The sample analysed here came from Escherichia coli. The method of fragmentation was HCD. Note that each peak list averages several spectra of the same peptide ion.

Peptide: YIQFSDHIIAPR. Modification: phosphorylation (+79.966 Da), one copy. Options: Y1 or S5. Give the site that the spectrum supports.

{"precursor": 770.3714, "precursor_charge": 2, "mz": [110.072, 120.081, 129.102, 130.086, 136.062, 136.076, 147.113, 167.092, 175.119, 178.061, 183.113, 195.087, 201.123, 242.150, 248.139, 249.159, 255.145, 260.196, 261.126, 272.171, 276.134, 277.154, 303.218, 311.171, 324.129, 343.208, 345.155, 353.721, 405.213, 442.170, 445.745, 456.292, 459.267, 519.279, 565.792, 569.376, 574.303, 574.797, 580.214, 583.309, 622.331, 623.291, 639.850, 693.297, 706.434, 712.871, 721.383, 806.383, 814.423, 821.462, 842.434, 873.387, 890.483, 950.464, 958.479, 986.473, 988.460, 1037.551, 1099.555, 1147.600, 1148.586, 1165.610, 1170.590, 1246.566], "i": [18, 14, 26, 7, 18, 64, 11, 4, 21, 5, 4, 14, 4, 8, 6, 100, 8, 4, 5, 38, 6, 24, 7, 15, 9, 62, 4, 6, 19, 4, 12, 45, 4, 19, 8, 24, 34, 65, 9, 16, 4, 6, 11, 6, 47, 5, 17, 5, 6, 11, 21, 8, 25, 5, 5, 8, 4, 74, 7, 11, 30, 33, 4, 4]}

b2 at 277.154, b3 at 405.213 and y8 at 988.460: consistent with S5, not with Y1. The answer is S5, corresponding to YIQFS(+79.97)DHIIAPR.

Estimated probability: 99%
Annotation: y1 (175.119) | y2 (272.171) | y3 (343.208) | y4 (456.292) | y5 (569.376) | y6 (706.434) | y6^2 (353.721) | y7 (821.462) | y8 (988.460) | b2 (277.154) | b3 (405.213) | y2-NH3 (255.145) | y8-H3PO4 (890.483) | y8-H3PO4^2 (445.745) | y9-H3PO4 (1037.551) | y9-H3PO4^2 (519.279) | y10-H3PO4 (1165.610) | y10-NH3 (1246.566) | y10-H3PO4^2 (583.309) | y10-H2O^2 (623.291) | y11-H3PO4^2 (639.850) | b7-H3PO4 (873.387) | b8-H3PO4 (986.473) | b9-H3PO4 (1099.555) | b10-H3PO4 (1170.590) | a2 (249.159) | precursor-H3PO4^2 (721.383) | int IQ (242.150) | int QF-CO (248.139) | int QF (276.134) | imm H (110.072) | imm F (120.081) | imm Y (136.076)